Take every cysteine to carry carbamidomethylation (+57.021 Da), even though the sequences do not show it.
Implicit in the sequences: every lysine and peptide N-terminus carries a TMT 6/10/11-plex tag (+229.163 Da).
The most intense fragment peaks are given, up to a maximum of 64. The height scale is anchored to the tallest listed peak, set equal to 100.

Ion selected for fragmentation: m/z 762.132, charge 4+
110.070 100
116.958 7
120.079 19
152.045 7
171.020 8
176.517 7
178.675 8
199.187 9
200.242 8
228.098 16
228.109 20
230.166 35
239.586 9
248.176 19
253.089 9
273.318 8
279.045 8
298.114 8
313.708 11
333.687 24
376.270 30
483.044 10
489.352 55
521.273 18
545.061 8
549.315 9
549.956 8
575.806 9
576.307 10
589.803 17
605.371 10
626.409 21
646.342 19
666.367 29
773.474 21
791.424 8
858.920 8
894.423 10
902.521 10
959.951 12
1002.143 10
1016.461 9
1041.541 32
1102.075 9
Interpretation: IAHDIFDHIYSMDENLEFHIK 99%
PTMs: only the fixed ones
Intensity explained: 64%
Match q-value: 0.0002
Annotated peaks:
110.070 100 imm. H
116.958 7 ?
120.079 19 imm. F
152.045 7 ?
171.020 8 ?
176.517 7 ?
178.675 8 ?
199.187 9 ?
200.242 8 ?
228.098 16 ?
228.109 20 ?
230.166 35 whole tag
239.586 9 ?
248.176 19 ?
253.089 9 internal HD
273.318 8 ?
279.045 8 ?
298.114 8 ?
313.708 11 y3++
333.687 24 b4++
376.270 30 y1+
483.044 10 ?
489.352 55 y2+
521.273 18 b7++
545.061 8 ?
549.315 9 ?
549.956 8 ?
575.806 9 ?
576.307 10 ?
589.803 17 b8++
605.371 10 ?
626.409 21 y3+
646.342 19 b9++
666.367 29 b4+
773.474 21 y4+
791.424 8 ?
858.920 8 ?
894.423 10 b13++
902.521 10 y5+
959.951 12 ?
1002.143 10 ?
1016.461 9 ?
1041.541 32 b7+
1102.075 9 ?

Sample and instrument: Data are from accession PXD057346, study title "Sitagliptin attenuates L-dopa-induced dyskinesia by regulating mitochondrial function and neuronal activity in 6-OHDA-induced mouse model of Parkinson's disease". The sample was taken from Mus musculus. Conditions of this sample: run type: fraction series; material: striatum; mixed conditions: vehicle + L-dopa and sitagliptin + L-dopa; fraction: fraction 07. The peptides come from proteins digested with trypsin. Instrument: Orbitrap Exploris 240, HCD.